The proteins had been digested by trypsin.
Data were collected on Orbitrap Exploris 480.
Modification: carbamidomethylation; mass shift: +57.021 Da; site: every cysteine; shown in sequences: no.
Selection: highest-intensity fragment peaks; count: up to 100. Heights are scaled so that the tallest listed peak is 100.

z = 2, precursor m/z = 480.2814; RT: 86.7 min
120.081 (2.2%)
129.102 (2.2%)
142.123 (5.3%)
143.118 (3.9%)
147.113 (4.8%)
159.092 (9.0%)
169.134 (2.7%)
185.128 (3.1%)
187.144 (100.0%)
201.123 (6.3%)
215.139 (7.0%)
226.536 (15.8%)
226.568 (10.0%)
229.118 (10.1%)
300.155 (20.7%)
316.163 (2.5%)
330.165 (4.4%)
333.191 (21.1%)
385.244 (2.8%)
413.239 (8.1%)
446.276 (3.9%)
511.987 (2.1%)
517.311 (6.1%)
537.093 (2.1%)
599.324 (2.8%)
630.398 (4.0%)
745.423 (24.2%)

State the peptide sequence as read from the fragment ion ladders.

Taking the precursor at m/z 480.2814 with its charge of 2+, we get a neutral mass of 958.548 Da.

The y-ion series, read from the C-terminus, with a start of 19.018 (water plus a proton):
y1 147.113: +128.095 = K
y2 333.191: +186.078 = W
y3 446.276: +113.085 = L/I
y4 517.311: +71.035 = A
y5 630.398: +113.087 = L/I
y6 745.423: +115.025 = D
Delta (MH+ - last y): 214.13 = a gap (could be L/I + T, in either order)

b series, N-terminal end first, starting from the mass of a proton (1.007):
b2 215.139: +214.132 = a gap (could be L/I + T, in either order)
b3 330.165: +115.026 = D

Putting the steps together: [214.132]DLALWK. This is not a full sequence. L stands for leucine or isoleucine, which have the same mass.

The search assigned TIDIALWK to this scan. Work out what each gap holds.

Gap 214.132 -> TI (214.132)
The whole peptide comes to 958.549 Da, against 958.548 measured.

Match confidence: very strong
Fragment assignments: 129.102 (y1-18), 147.113 (y1), 159.092 (imm(W)), 185.128 (internal-IA), 187.144 (a2), 201.123 (internal-ID-28), 215.139 (b2), 229.118 (internal-ID), 300.155 (internal-DIA), 316.163 (y2-17), 330.165 (b3), 333.191 (y2), 413.239 (internal-IDIA), 446.276 (y3), 517.311 (y4), 630.398 (y5), 745.423 (y6)